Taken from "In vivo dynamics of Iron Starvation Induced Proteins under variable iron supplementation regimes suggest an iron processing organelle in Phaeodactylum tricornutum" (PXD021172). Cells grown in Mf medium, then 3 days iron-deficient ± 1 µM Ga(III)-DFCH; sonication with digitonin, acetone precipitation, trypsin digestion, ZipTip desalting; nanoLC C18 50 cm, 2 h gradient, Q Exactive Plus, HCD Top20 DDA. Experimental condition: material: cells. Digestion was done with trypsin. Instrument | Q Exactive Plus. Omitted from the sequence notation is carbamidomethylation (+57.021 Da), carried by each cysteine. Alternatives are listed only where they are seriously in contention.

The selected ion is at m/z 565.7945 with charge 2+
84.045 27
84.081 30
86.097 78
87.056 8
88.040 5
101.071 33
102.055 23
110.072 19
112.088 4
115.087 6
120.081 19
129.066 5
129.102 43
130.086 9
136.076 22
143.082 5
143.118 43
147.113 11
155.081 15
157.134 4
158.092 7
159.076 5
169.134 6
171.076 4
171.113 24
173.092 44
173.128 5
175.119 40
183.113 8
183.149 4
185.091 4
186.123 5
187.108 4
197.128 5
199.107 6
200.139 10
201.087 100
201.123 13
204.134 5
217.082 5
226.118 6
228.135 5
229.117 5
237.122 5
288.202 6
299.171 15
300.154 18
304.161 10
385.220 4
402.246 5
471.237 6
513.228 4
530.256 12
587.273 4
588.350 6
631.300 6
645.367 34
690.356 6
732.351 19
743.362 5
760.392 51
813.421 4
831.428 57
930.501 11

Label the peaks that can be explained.
mz,ion
175.119,y1 +R
288.202,y2 +I
402.246,y3 +N
588.350,y5 +SV
645.367,y6 +G
760.392,y7 +N(deam)
831.428,y8 +A
930.501,y9 +V
201.087,b2 +AE
300.154,b3 +V
158.092,y1-NH3
385.220,y3-NH3
743.362,y7-NH3
813.421,y8-H2O
173.092,a2
143.118,internal VA-CO
171.113,internal VA
187.108,internal SV
200.139,internal NI-CO
201.123,internal EV-CO
228.135,internal NI
229.117,internal EV
84.045,imm E-H2O
86.097,imm L/I
87.056,imm N
102.055,imm E
112.088,imm R-NH3

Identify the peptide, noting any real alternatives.
AEVAN(deam)GSVNIR
Estimated confidence: 99%
Close rivals: none close

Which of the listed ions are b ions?
b2 and b3.